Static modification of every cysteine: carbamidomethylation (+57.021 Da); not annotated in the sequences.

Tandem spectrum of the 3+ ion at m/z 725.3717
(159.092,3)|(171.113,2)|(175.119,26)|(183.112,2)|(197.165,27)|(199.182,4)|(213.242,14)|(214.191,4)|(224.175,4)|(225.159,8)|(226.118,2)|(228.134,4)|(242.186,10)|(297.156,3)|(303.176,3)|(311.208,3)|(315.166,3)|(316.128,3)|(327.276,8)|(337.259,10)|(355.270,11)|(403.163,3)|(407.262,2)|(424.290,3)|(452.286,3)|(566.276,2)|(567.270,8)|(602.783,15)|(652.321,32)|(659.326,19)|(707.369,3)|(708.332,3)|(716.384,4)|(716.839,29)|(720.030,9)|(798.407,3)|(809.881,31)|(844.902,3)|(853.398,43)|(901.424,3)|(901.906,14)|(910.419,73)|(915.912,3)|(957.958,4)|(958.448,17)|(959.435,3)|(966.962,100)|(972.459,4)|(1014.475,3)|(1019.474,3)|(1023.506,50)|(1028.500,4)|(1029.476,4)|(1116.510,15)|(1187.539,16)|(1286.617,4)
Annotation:
* 175.119 = y1 +R
* 303.176 = y2 +Q
* 659.326 = y5 +PQM
* 567.270 = y9++
* 602.783 = y10++ +A
* 652.321 = y11++ +V
* 716.839 = y12++ +E
* 809.881 = y13++ +W
* 853.398 = y14++ +S
* 910.419 = y15++ +N
* 966.962 = y16++ +L
* 1023.506 = y17++ +L
* 242.186 = b2 +KL
* 355.270 = b3 +L
* 798.407 = y6-NH3
* 1116.510 = y9-NH3
* 1187.539 = y10-NH3
* 1286.617 = y11-NH3
* 708.332 = y12-NH3++
* 901.906 = y15-NH3++
* 957.958 = y16-H2O++
* 224.175 = b2-H2O
* 225.159 = b2-NH3
* 337.259 = b3-H2O
* 452.286 = b4-NH3
* 214.191 = a2
* 327.276 = a3
* 171.113 = internal-VA
* 226.118 = internal-PQ
* 228.134 = internal-LN
* 297.156 = internal-LNS-H2O
* 315.166 = internal-LNS
* 316.128 = internal-WE
* 403.163 = internal-SWE
* 159.092 = imm(W)
Putative IDs:
1. KLLNSWEVAGTCRPQMQR [99%]
Modifications: only the fixed ones
Error: +2.2 ppm
Matched intensity: 83%
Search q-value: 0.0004
From protein: VWFD domain-containing protein (DPMN_105036, A0A9D4H8U5)
Measured neutral mass: 2173.093 Da

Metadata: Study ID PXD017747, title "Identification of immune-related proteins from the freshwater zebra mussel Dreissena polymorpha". This sample is of Dreissena polymorpha origin. Cleavage enzyme: trypsin. Spectra from Q Exactive HF.